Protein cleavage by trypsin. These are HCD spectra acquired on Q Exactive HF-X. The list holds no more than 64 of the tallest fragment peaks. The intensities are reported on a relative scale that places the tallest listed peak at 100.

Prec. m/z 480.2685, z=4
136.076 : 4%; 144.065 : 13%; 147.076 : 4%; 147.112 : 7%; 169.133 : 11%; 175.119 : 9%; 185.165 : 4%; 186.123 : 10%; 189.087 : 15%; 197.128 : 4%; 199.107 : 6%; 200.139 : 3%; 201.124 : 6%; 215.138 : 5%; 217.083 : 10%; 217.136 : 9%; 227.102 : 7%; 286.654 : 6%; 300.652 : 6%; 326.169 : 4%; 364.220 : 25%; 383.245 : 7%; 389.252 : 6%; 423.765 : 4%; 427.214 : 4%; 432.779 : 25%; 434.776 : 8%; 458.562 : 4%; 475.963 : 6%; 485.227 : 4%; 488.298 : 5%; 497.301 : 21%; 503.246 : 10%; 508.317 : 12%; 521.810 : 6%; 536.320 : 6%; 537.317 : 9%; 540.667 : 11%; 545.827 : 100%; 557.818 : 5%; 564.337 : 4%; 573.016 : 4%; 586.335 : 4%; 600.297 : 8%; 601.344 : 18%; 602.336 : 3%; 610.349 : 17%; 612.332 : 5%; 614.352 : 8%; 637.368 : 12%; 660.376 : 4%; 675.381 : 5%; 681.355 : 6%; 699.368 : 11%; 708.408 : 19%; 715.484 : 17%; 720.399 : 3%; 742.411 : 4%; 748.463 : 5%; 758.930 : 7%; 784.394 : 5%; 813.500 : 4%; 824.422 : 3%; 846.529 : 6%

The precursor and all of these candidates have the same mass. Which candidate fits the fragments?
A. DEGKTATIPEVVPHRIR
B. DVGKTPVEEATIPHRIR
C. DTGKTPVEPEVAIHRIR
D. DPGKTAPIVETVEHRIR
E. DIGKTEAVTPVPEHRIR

Best fit: C
Matched b and y ions stand at 2 for A, 1 for B, 14 for C, 1 for D and 1 for E.

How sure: 99%
Labelled peaks: 545.83 [y9²⁺] | 364.22 [y9³⁺] | 432.78 [y7²⁺] | 497.30 [y8²⁺] | 708.41 [y12²⁺] | 601.34 [y10-H2O²⁺] | 610.35 [y10²⁺] | 189.09 [a2] | 699.37 [b7] | 169.13 [PV-CO internal] | 217.08 [b2] | 186.12 [GK internal] | 503.25 [b5] | 175.12 [y1] | 537.32 [y9-NH3²⁺] | 600.30 [b6] | 227.10 [EP internal] | 758.93 [y13²⁺] | 383.25 [y6²⁺] | 199.11 [TP internal] | 300.65 [b6²⁺] | 681.36 [b7-H2O] | 488.30 [y8-H2O²⁺] | 748.46 [y6-NH3] | 326.17 [PVE internal] | 197.13 [PV internal] | 427.21 [TPVE internal] | 564.34 [y4-NH3]